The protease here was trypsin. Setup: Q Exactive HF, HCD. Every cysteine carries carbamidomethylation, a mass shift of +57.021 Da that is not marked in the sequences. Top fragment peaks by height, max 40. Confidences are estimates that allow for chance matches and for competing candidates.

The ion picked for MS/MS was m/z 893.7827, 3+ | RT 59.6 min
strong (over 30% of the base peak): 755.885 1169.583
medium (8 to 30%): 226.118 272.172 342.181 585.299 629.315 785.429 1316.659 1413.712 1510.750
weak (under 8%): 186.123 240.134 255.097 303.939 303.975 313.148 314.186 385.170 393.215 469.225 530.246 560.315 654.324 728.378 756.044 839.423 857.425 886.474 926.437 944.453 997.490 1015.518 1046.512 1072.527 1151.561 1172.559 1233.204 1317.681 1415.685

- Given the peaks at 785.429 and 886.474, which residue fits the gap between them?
  The match is threonine (T): gap 101.045, residue mass 101.048.

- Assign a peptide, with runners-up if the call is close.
  (ac)-TEKEVVESPQPPFPGETPQSGLQR 99%

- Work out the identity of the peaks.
    560.315 y5
  785.429 y7
  393.215 y7^2
  886.474 y8
  1015.518 y9
  1072.527 y10
  1316.659 y12
  1413.712 y13
  530.246 b4
  629.315 b5
  728.378 b6
  857.425 b7
  944.453 b8
  1169.583 b10
  585.299 b10^2
  1510.750 b13
  755.885 b13^2
  997.490 y9-18
  255.097 b2-18
  839.423 b7-18
  926.437 b8-18
  1151.561 b10-18
  226.118 internal-PQ
  313.148 internal-SPQ
  342.181 internal-PPF
  385.170 internal-PGET

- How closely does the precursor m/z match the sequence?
  Since the calculated m/z is 893.7802, the error works out to +2.8 ppm.

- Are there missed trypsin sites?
  Missed cleavage count: 1; located after K3.

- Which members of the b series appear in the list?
  b4, b5, b6, b7, b8, b10 and b13.

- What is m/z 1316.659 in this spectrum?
  It is y12 at m/z 1316.659: the last 12 residues (FPGETPQSGLQR), charge 1+.